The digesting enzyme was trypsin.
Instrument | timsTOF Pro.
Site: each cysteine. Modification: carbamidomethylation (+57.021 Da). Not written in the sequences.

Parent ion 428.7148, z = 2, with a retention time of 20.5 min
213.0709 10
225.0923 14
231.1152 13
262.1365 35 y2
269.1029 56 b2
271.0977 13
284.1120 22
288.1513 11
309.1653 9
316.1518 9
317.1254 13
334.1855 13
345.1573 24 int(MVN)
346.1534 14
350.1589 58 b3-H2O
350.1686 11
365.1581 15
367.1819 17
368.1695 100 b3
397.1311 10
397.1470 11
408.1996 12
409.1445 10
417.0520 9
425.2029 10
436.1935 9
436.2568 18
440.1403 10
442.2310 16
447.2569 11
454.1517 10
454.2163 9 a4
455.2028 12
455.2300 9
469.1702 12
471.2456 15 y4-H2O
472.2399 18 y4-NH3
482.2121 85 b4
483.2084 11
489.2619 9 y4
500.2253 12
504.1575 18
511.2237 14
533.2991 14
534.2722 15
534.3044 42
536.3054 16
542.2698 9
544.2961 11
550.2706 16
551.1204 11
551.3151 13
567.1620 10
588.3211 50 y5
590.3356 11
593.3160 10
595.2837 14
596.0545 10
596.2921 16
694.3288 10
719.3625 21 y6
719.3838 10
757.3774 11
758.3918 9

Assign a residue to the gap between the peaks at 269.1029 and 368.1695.
The difference is 99.0666, which corresponds to valine (V), residue mass 99.0684.

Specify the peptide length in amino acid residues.
It has 7 residues.

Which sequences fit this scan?
HMVNLDK (confidence 95%)

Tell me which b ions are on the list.
b2, b3 and b4.